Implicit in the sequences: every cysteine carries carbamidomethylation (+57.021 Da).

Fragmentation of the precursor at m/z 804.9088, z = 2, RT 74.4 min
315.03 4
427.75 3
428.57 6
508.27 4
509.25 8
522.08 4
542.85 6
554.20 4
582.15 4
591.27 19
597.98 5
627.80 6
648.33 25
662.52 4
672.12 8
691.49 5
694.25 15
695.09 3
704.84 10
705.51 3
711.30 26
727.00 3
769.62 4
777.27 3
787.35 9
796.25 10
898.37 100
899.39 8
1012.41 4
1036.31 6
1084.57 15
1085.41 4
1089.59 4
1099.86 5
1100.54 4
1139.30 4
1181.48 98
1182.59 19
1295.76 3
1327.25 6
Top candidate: AELNPWPEYINTR(+6), probability 99%
Elemental formula: C67[13C]6H107N19O22
Calculated monoisotopic mass: 1607.8039 Da
Precursor error: -0.6 ppm
Bonds covered: 7 of 12
From protein: Threonine--tRNA ligase 1, cytoplasmic (Tars1, Q9D0R2)
Location: 44-56
Precursor neutral mass: 1607.803 Da
Residues whose order the peaks leave open: A1-E2, P7-E8, I10-R13
Peak annotations:
315.03 4 none
427.75 3 none
428.57 6 none
508.27 4 b5-NH3
509.25 8 y4
522.08 4 none
542.85 6 y8(2+)
554.20 4 none
582.15 4 none
591.27 19 y9(2+)
597.98 5 none
627.80 6 none
648.33 25 y10(2+)
662.52 4 none
672.12 8 y5
691.49 5 none
694.25 15 b6-NH3
695.09 3 b6-NH3 M+1
704.84 10 y11(2+)
705.51 3 none
711.30 26 b6
727.00 3 none
769.62 4 none
777.27 3 none
787.35 9 none
796.25 10 none
898.37 100 y7
899.39 8 y7 M+1
1012.41 4 none
1036.31 6 none
1084.57 15 y8
1085.41 4 y8 M+1
1089.59 4 none
1099.86 5 none
1100.54 4 b9
1139.30 4 none
1181.48 98 y9
1182.59 19 y9 M+1
1295.76 3 y10
1327.25 6 none

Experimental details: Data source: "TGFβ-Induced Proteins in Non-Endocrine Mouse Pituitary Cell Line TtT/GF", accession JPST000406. Taxonomy: Mus musculus. Digested with trypsin. Instrument of acquisition: LTQ Orbitrap. Fragments were measured at unit resolution, so match them within 0.5 m/z.